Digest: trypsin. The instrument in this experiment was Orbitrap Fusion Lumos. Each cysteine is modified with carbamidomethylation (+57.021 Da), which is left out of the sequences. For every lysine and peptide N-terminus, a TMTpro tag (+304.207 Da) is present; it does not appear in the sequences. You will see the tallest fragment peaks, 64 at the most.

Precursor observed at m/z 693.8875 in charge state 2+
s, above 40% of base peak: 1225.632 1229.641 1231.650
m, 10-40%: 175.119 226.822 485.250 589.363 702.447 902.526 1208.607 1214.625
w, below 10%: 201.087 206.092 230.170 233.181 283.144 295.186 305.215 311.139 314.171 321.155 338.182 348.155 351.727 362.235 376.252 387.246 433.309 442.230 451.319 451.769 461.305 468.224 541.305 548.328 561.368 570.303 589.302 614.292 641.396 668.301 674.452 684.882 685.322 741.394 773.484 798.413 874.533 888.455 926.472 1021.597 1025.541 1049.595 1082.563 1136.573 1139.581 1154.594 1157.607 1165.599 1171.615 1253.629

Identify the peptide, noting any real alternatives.
GVQLAEFYR (confidence 99%)

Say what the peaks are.
175.119 y1; 305.215 tag ion; 314.171 LAE internal; 321.155 y2-NH3; 338.182 y2; 348.155 AEF internal; 362.235 b1; 433.309 a2; 442.230 QLAE internal; 461.305 b2; 468.224 y3-NH3; 485.250 y3; 561.368 a3; 589.363 b3; 614.292 y4; 668.301 y5-NH3; 674.452 a4; 684.882 precursor-H2O++; 702.447 b4; 773.484 b5; 798.413 y6; 874.533 a6; 902.526 b6; 926.472 y7; 1021.597 a7; 1025.541 y8; 1049.595 b7

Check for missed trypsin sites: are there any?
There are none.

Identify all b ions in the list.
b1, b2, b3, b4, b5, b6 and b7.